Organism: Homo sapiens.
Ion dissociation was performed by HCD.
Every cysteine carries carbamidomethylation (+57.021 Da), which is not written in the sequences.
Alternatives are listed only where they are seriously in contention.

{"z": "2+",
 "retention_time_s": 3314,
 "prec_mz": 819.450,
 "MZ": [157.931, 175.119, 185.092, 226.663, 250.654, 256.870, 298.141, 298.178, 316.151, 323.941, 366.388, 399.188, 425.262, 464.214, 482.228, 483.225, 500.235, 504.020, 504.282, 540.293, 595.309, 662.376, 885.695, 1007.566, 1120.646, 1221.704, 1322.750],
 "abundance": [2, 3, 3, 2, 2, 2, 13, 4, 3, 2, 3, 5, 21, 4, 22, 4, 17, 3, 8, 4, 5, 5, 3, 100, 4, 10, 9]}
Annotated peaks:
- 175.12: y1
- 298.14: b3-H2O
- 316.15: b3
- 399.19: b4-H2O
- 425.26: y3
- 500.24: b5-H2O
- 504.28: y8++
- 540.29: y4
- 1007.57: y8
- 1120.65: y9
- 1221.70: y10
- 1322.75: y11
Best match: DSLTTIPELKDHLR, probability 0.99
PTMs: none
Chemical formula: C71H120N20O24
Share of listed intensity explained: 75%
Bond coverage: 7 of 13
Protein match: Fermitin family homolog 3 (FERMT3, Q86UX7)
Precursor neutral mass: 1636.885 Da